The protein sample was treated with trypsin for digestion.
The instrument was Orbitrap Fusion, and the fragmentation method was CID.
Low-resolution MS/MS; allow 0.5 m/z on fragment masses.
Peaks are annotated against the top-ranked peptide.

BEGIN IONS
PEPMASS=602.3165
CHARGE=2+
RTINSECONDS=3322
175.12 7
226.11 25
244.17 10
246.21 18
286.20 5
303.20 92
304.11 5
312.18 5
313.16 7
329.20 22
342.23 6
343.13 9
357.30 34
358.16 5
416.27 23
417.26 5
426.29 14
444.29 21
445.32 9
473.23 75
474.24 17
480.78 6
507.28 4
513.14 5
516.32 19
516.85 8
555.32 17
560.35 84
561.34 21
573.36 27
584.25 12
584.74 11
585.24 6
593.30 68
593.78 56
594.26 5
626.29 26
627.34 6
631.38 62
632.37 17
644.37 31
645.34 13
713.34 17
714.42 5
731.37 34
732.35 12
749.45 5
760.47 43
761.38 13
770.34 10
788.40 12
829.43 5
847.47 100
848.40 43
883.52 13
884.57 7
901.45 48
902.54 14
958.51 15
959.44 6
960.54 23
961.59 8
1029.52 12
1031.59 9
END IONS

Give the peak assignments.
* 175.12 = y1
* 246.21 = y2
* 303.20 = y3
* 416.27 = y4
* 473.23 = y5
* 560.35 = y6
* 631.38 = y7
* 760.47 = y8
* 847.47 = y9
* 960.54 = y10
* 480.78 = y10++
* 1031.59 = y11
* 516.32 = y11++
* 244.17 = b3
* 357.30 = b4
* 444.29 = b5
* 573.36 = b6
* 644.37 = b7
* 731.37 = b8
* 788.40 = b9
* 901.45 = b10
* 958.51 = b11
* 1029.52 = b12
* 286.20 = y3-NH3
* 829.43 = y9-H2O
* 507.28 = y11-H2O++
* 226.11 = b3-H2O
* 426.29 = b5-H2O
* 555.32 = b6-H2O
* 626.29 = b7-H2O
* 713.34 = b8-H2O
* 770.34 = b9-H2O
* 883.52 = b10-H2O
* 329.20 = a4
* 593.30 = parent-H2O++
* 358.16 = b4 isotope
* 417.26 = y4 isotope
* 445.32 = b5 isotope
* 474.24 = y5 isotope
* 561.34 = y6 isotope
* 632.37 = y7 isotope
* 645.34 = b7 isotope
* 714.42 = b8-H2O isotope
* 732.35 = b8 isotope
* 761.38 = y8 isotope
* 848.40 = y9 isotope
* 884.57 = b10-H2O isotope
* 902.54 = b10 isotope
* 959.44 = b11 isotope
* 961.59 = y10 isotope

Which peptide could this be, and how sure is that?
  ATALSEASGLGAR [0.99]